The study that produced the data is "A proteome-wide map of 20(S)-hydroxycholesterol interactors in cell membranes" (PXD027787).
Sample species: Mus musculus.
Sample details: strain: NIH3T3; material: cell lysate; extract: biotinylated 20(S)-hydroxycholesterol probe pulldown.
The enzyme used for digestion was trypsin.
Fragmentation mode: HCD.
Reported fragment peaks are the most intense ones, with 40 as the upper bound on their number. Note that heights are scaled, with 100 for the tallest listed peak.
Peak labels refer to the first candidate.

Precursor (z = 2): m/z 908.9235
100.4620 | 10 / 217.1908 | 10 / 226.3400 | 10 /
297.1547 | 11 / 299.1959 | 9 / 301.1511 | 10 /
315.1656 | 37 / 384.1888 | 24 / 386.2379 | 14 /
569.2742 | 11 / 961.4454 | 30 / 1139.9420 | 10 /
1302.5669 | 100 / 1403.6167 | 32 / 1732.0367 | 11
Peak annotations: y4 at 569.2742; y8 at 961.4454; y11 at 1302.5669; y12 at 1403.6167; b3 at 315.1656; b3-H2O at 297.1547; internal SNV at 301.1511
Proposed sequence: ISNVTPEDAGTYYC[Carbamidomethyl]VK (0.90)
Modifications: carbamidomethylation on C14
Monoisotopic mass: 1815.8349 Da
Error: -1.4 ppm
Matched intensity: 70%
Bond coverage: 5 of 15
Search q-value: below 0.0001
Protein: Tyrosine-protein phosphatase non-receptor type substrate 1 (Ptpns1, Q2M4I8)
Organism: Mus musculus
Measured neutral mass: 1815.832 Da
Residues whose order the peaks leave open: I1-N3, P6-D8, A9-Y12, Y13-K16